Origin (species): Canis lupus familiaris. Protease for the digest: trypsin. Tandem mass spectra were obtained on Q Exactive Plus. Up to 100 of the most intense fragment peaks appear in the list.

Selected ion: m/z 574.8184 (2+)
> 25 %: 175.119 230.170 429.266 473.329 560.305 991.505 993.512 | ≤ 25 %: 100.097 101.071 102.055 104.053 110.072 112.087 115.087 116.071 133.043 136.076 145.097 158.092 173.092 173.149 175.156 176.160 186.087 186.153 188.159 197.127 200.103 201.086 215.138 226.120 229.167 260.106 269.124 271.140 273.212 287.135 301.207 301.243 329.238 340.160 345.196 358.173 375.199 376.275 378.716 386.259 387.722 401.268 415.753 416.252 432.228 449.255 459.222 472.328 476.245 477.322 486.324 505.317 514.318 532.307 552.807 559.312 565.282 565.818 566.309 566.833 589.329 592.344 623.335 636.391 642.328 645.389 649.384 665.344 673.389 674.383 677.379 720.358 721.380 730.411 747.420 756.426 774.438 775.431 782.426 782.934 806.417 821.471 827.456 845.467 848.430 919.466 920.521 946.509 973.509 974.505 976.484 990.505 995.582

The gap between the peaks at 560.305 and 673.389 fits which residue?
A difference of 113.084 is observed; it matches leucine or isoleucine (L/I), residue mass 113.084.

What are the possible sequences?
(+229.16)-AQMLTAER, probability 99%

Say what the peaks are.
{"101.071": "imm Q", "102.055": "imm E", "104.053": "imm M", "112.087": "imm R-NH3", "158.092": "y1-NH3", "175.119": "y1", "230.170": "cleaved tag", "273.212": "a1", "287.135": "y2-NH3", "301.207": "b1", "358.173": "y3-NH3", "375.199": "y3", "401.268": "a2", "429.266": "b2", "459.222": "y4-NH3", "476.245": "y4", "532.307": "a3", "560.305": "b3", "565.818": "parent-H2O++", "566.309": "parent-NH3++", "589.329": "y5", "673.389": "b4", "756.426": "b5-H2O", "774.438": "b5", "827.456": "b6-H2O", "845.467": "b6", "848.430": "y7"}

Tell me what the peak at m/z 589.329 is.
Ion y5 is the peak at m/z 589.329: the last 5 residues (LTAER), charge 1+.